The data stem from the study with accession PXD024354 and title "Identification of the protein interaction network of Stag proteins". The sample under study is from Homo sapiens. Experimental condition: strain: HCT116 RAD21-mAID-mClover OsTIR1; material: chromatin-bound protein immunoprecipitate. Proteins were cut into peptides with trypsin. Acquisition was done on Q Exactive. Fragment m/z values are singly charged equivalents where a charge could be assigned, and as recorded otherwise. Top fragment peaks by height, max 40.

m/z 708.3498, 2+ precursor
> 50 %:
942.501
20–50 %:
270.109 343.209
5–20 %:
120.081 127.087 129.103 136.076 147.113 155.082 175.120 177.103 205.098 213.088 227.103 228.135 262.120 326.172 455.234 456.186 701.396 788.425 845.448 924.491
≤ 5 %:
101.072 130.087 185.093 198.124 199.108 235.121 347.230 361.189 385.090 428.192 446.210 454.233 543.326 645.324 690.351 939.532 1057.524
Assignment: GFGPDPGSGTTVPAR
Reliability: almost certain, 99%
Molecular formula: C61H94N18O21 | Precursor error: +0.7 ppm | Matched intensity: 71% | From protein: Sentrin-specific protease 3 (SENP3, Q9H4L4) | Protein's organism: Homo sapiens | Order taken from the database: G1-F2, G9-T10, T11-V12, P13-A14
Ion assignments: {"175.120": "y1", "343.209": "y3", "543.326": "y5", "701.396": "y7", "788.425": "y8", "845.448": "y9", "942.501": "y10", "1057.524": "y11", "205.098": "b2", "262.120": "b3", "924.491": "y10-H2O", "456.186": "b5-H2O", "177.103": "a2", "127.087": "internal-GP-CO", "155.082": "internal-GP", "185.093": "internal-PD-CO", "213.088": "internal-PD", "270.109": "internal-GPD", "120.081": "imm. F"}